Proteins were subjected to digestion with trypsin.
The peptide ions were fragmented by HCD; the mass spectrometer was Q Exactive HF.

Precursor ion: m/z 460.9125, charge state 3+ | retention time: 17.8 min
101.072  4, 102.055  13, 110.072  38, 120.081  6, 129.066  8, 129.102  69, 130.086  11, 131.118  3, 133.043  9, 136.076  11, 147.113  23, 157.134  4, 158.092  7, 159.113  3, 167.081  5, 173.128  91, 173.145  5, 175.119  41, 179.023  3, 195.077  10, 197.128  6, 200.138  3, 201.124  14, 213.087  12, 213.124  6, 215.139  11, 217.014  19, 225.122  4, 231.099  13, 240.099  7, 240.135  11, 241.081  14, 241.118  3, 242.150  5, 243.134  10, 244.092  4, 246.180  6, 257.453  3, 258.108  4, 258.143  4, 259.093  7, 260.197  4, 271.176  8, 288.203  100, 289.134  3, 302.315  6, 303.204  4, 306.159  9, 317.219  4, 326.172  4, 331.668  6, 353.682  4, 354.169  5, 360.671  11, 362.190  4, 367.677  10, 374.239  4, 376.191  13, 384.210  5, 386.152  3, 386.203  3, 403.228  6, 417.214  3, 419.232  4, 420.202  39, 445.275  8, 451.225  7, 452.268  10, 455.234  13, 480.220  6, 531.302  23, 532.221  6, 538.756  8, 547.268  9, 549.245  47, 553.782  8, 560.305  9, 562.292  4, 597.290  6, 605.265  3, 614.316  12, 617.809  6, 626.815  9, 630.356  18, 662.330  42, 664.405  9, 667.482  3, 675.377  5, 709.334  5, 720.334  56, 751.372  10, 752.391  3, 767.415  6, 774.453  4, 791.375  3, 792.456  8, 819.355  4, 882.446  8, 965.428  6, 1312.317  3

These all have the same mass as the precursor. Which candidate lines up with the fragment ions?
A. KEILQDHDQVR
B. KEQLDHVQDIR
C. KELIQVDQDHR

It is B, KEQLDHVQDIR. Count of matched b and y ions: 4 for A, 15 for B and 4 for C.

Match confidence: 0.99
Peak annotations:
y2: 288.203
y1: 175.119
Imm-H: 110.072
y5: 630.356
b6^2+: 376.191
precursor-NH3^3+: 455.234
Imm-E: 102.055
b5: 614.316
b2-H2O: 240.135
b6-NH3^2+: 367.677
b6: 751.372
b9^2+: 547.268
y10^2+: 626.815
b9-NH3^2+: 538.756
y7: 882.446
y2-NH3: 271.176
y9-NH3^2+: 553.782
y1-NH3: 158.092
y3: 403.228
b5-NH3: 597.290
y10-H2O^2+: 617.809
internal DHVQ: 480.220
y6: 767.415
y6^2+: 384.210
Imm-Q: 101.072
y9^2+: 562.292
b2: 258.143
b3: 386.203
b7-NH3^2+: 417.214
b2-NH3: 241.118
Apparently also in the isolation window: EELENMR, charge 2, m/z 460.71; its peaks: b2 259.093, y2 306.159, y3 420.202, y4 549.245, y5 662.330, y6 791.375